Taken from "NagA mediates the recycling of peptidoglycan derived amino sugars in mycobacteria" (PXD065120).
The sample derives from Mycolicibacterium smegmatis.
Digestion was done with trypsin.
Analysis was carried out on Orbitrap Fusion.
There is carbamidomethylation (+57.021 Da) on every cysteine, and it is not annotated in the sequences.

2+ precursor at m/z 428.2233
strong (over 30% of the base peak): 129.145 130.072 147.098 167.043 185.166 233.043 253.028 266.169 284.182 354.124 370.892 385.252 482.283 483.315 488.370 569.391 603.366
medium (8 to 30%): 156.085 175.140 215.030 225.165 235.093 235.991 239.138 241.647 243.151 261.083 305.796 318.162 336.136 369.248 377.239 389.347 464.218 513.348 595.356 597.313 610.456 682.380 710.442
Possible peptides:
1. EMLPTHK - 99%
Modifications: none; Molecular formula: C37H62N10O11S; Monoisotopic mass: 854.4320 Da; Mass error: +0.0 ppm
Annotation: 241.647 [y4++]; 261.083 [b2]; 266.169 [y2-H2O]; 284.182 [y2]; 482.283 [y4]; 595.356 [y5]